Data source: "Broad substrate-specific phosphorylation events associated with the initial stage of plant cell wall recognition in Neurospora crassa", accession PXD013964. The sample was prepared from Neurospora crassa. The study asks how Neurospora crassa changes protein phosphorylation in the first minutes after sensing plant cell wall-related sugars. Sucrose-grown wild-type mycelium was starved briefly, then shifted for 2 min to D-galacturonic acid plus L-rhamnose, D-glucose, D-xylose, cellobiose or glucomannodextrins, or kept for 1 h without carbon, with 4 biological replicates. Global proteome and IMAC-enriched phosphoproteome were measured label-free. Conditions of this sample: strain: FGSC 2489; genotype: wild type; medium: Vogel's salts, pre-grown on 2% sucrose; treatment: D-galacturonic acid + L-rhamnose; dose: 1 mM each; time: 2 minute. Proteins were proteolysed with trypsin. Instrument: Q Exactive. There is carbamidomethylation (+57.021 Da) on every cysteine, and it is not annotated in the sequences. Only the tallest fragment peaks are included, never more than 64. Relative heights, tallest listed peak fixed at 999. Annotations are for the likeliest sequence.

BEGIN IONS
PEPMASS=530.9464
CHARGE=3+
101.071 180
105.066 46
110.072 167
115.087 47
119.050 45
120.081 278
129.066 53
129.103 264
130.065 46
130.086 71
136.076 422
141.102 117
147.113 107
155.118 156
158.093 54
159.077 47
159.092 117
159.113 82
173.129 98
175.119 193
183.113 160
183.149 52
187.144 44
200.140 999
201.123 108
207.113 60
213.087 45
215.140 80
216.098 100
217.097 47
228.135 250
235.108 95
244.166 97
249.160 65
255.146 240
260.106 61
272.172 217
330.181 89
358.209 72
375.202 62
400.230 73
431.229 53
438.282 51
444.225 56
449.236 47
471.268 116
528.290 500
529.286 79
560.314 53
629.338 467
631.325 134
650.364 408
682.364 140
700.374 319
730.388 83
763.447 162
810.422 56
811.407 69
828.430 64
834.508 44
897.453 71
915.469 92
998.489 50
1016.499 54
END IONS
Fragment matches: 175.119: y1 +R | 272.172: y2 +P | 400.230: y3 +Q | 471.268: y4 +A | 528.290: y5 +G | 629.338: y6 +T | 700.374: y7 +A | 828.430: y8 +Q | 915.469: y9 +S | 228.135: b2 +NI | 375.202: b3 +F | 158.093: y1-NH3 | 255.146: y2-NH3 | 810.422: y8-H2O | 811.407: y8-NH3 | 897.453: y9-H2O | 449.236: y9-H2O++ | 730.388: y14-NH3++ | 444.225: b4-H2O | 200.140: a2 | 129.066: int(GA) | 159.077: int(TG) | 173.129: int(SL-CO) | 183.113: int(SL-H2O) | 187.144: int(LT-CO) | 201.123: int(SL) | 207.113: int(FS-CO) | 215.140: int(LT) | 216.098: int(SQ) | 217.097: int(FS-H2O) | 235.108: int(FS) | 101.071: imm(Q) | 120.081: imm(F)
Possible sequences:
1) NIFSLTSQATGAQPR, probability 0.99
Modifications: none; Formula: C68H111N21O23; Theoretical neutral mass: 1589.8162 Da; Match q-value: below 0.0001; Source protein: nitric oxide dioxygenase (NCU10051, Q7S074); Residues: 89-103; Species: Neurospora crassa; Observed mass: 1589.817 Da